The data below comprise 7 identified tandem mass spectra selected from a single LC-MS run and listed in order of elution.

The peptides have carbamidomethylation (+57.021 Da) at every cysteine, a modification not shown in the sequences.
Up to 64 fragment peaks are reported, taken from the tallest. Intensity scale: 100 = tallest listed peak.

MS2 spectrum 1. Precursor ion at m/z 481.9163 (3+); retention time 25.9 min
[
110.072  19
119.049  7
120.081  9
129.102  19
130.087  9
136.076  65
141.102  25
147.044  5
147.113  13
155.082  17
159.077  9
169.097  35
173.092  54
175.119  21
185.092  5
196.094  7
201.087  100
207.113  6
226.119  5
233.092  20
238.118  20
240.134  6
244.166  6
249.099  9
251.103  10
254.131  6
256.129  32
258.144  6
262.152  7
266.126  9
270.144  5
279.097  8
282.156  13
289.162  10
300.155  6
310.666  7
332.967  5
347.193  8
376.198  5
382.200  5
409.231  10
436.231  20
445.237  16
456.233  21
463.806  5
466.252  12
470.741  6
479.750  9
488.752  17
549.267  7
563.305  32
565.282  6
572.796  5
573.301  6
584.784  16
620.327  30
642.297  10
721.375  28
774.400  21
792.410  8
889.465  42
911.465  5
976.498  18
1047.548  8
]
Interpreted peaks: 110.072 -> imm H; 141.102 -> int. PA-CO; 155.082 -> int. GP; 159.077 -> int. AS; 169.097 -> int. PA; 173.092 -> a2; 175.119 -> y1; 185.092 -> int. SP; 201.087 -> b2; 238.118 -> int. PAS-H2O; 256.129 -> int. PAS; 270.144 -> int. PAT; 282.156 -> y5^2; 300.155 -> b3; 310.666 -> y6^2; 382.200 -> y12^3; 409.231 -> y3; 436.231 -> y9-H2O^2; 445.237 -> y9^2; 466.252 -> y4; 479.750 -> y10-H2O^2; 488.752 -> y10^2; 563.305 -> y5; 572.796 -> y12^2; 573.301 -> y12^2 isotope; 620.327 -> y6; 721.375 -> y7; 774.400 -> y8-H2O; 792.410 -> y8; 889.465 -> y9; 976.498 -> y10
Interpretation: AEVPASPATGPGPHR
How sure: confident

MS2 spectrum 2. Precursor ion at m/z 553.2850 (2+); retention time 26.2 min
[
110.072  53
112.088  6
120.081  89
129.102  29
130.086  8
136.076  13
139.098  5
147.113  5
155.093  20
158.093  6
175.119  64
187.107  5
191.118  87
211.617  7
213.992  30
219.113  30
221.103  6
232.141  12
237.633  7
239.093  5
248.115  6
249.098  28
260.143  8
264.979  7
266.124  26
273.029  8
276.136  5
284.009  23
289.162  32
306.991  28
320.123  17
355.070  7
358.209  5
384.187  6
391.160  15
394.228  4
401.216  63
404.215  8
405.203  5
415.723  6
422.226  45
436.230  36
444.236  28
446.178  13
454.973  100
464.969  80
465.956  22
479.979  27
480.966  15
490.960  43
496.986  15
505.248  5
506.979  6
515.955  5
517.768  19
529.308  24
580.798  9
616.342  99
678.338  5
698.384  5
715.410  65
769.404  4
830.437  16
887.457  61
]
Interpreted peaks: 112.088 -> imm R-NH3; 120.081 -> imm F; 158.093 -> y1-NH3; 175.119 -> y1; 187.107 -> int. VS; 191.118 -> a2; 219.113 -> b2; 276.136 -> b3; 320.123 -> int. FGD; 358.209 -> y6^2; 384.187 -> y3-NH3; 391.160 -> b4; 401.216 -> y3; 415.723 -> y7^2; 444.236 -> y8^2; 517.768 -> y9^2; 529.308 -> y4; 616.342 -> y5; 698.384 -> y6-NH3; 715.410 -> y6; 830.437 -> y7; 887.457 -> y8
Interpretation: AFGDVSKPER
How sure: confident

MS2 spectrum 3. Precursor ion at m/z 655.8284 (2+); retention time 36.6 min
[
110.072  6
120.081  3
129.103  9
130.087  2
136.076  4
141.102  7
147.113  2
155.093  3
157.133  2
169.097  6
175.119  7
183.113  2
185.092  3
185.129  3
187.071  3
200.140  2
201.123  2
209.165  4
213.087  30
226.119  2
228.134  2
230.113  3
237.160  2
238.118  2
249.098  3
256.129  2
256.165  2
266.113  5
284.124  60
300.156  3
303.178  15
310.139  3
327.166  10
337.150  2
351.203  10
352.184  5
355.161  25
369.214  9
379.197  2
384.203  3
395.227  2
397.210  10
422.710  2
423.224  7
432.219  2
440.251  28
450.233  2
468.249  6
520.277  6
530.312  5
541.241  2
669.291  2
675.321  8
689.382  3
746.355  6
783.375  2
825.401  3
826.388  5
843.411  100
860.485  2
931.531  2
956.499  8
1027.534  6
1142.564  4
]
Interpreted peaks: 141.102 -> a2; 157.133 -> int. AL-CO; 169.097 -> b2; 175.119 -> y1; 185.092 -> int. PD-CO; 185.129 -> int. AL; 187.071 -> int. DA; 213.087 -> int. PD; 226.119 -> int. PAG; 256.129 -> a3; 266.113 -> b3-H2O; 284.124 -> b3; 300.156 -> int. DAL; 303.178 -> y2; 327.166 -> a4; 337.150 -> b4-H2O; 355.161 -> b4; 397.210 -> int. PDAL; 432.219 -> y3; 440.251 -> a5; 450.233 -> b5-H2O; 468.249 -> b5; 541.241 -> int. PAGWE; 675.321 -> y5; 746.355 -> y6; 825.401 -> y7-H2O; 826.388 -> y7-NH3; 843.411 -> y7; 956.499 -> y8; 1027.534 -> y9; 1142.564 -> y10
Interpretation: APDALPAGWEQR
How sure: confident

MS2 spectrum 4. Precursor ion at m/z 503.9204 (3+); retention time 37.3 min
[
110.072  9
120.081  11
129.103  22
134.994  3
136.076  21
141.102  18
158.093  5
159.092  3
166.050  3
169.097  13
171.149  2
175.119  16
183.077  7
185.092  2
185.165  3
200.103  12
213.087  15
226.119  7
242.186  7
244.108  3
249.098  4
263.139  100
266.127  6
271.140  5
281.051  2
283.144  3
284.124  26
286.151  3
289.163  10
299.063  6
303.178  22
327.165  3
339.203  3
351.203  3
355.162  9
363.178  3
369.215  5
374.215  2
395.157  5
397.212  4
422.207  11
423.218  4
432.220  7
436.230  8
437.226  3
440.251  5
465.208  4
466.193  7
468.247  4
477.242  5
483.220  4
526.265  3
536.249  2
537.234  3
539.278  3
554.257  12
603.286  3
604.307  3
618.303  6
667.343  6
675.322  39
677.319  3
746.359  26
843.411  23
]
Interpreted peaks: 158.093 -> y1-NH3; 159.092 -> imm W; 175.119 -> y1; 183.077 -> b2-NH3; 200.103 -> b2; 226.119 -> int. PAG; 271.140 -> b3; 284.124 -> int. APD; 286.151 -> y2-NH3; 303.178 -> y2; 339.203 -> int. LPAG; 355.162 -> int. APDA; 397.212 -> int. PDAL; 422.207 -> y7^2; 432.220 -> y3; 465.208 -> b5-H2O; 466.193 -> b5-NH3; 483.220 -> b5; 526.265 -> a6; 536.249 -> b6-H2O; 537.234 -> b6-NH3; 554.257 -> b6; 618.303 -> y4; 667.343 -> b7; 675.322 -> y5; 746.359 -> y6; 843.411 -> y7
Interpretation: AQAPDALPAGWEQR
How sure: confident

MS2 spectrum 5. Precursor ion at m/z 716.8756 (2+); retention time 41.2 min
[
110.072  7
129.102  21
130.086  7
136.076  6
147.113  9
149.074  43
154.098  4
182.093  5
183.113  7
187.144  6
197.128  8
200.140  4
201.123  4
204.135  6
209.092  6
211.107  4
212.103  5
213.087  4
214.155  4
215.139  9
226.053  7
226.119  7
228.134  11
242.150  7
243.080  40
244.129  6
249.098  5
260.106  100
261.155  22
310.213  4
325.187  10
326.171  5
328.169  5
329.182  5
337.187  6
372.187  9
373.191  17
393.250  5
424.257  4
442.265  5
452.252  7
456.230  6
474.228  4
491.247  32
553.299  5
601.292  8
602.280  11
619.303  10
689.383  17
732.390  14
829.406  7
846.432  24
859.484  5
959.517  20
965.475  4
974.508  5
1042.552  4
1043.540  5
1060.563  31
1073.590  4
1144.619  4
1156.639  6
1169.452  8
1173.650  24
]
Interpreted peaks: 129.102 -> y1-H2O; 130.086 -> y1-NH3; 147.113 -> y1; 187.144 -> int. LT-CO; 197.128 -> int. LT-H2O; 200.140 -> int. LN-CO; 214.155 -> int. QL-CO; 215.139 -> int. LT; 228.134 -> int. LN; 242.150 -> int. QL; 243.080 -> b2-NH3; 244.129 -> y2-NH3; 260.106 -> b2; 261.155 -> y2; 329.182 -> int. TLN; 372.187 -> y3-H2O; 373.191 -> b3; 442.265 -> int. LTLN; 456.230 -> b4-H2O; 491.247 -> y4; 601.292 -> y5-H2O; 602.280 -> y5-NH3; 619.303 -> y5; 732.390 -> y6; 829.406 -> y7-NH3; 846.432 -> y7; 959.517 -> y8; 1042.552 -> y9-H2O; 1060.563 -> y9; 1173.650 -> y10
Interpretation: MQLTLNLQTENK
How sure: confident

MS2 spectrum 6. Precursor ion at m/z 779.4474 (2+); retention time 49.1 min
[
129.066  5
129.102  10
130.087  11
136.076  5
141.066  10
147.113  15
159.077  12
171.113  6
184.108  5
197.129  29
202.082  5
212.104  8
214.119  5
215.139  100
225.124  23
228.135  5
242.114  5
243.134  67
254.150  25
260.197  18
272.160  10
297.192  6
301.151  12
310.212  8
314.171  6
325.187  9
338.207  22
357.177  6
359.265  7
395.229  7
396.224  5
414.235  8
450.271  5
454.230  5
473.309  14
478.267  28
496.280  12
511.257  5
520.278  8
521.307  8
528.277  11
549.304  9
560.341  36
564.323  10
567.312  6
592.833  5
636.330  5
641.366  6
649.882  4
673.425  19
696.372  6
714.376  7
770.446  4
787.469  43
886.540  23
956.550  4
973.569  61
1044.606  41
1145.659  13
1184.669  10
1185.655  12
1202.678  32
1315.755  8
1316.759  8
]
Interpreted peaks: 129.102 -> y1-H2O; 130.087 -> y1-NH3; 141.066 -> int. GT-H2O; 147.113 -> y1; 159.077 -> int. GT; 171.113 -> int. LG; 202.082 -> int. SN; 214.119 -> int. VN; 215.139 -> a2; 225.124 -> b2-H2O; 228.135 -> int. NL; 243.134 -> b2; 254.150 -> int. LGT-H2O; 260.197 -> y2; 272.160 -> int. LGT; 301.151 -> int. SVN; 338.207 -> b3-H2O; 359.265 -> y3; 395.229 -> b4-H2O; 414.235 -> int. SVNL; 473.309 -> y4; 496.280 -> b5-H2O; 560.341 -> y5; 564.323 -> y11-H2O^2; 567.312 -> b6-H2O; 592.833 -> y12-H2O^2; 673.425 -> y6; 770.446 -> precursor-H2O^2; 787.469 -> y7; 886.540 -> y8; 956.550 -> y9-NH3; 973.569 -> y9; 1044.606 -> y10; 1145.659 -> y11; 1184.669 -> y12-H2O; 1185.655 -> y12-NH3; 1202.678 -> y12; 1315.755 -> y13; 1316.759 -> y13 isotope
Interpretation: ELLGTASVNLSNVLK
How sure: confident

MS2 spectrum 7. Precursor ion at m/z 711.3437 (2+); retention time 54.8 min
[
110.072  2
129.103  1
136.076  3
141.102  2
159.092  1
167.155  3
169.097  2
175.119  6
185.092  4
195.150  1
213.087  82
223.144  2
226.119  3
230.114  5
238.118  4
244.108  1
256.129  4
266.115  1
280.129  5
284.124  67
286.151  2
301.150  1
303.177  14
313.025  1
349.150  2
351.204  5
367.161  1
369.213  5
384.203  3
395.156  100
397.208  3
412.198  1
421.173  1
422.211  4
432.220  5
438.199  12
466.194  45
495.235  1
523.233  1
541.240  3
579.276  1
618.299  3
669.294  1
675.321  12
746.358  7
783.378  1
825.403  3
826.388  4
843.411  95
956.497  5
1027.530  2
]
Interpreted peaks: 141.102 -> int. AP-CO; 159.092 -> imm W; 169.097 -> int. AP; 175.119 -> y1; 185.092 -> int. PD-CO; 213.087 -> int. PD; 226.119 -> int. PAG; 244.108 -> int. GW; 280.129 -> b3; 284.124 -> int. APD; 286.151 -> y2-NH3; 303.177 -> y2; 367.161 -> a4; 395.156 -> b4; 397.208 -> int. PDAL; 412.198 -> int. PAGW; 422.211 -> y7^2; 432.220 -> y3; 438.199 -> a5; 466.194 -> b5; 541.240 -> int. PAGWE; 579.276 -> b6; 618.299 -> y4; 675.321 -> y5; 746.358 -> y6; 825.403 -> y7-H2O; 826.388 -> y7-NH3; 843.411 -> y7; 956.497 -> y8; 1027.530 -> y9
Interpretation: [Gln->pyro-Glu]-QAPDALPAGWEQR
How sure: confident

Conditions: Species: Homo sapiens. The data were collected using HCD fragmentation.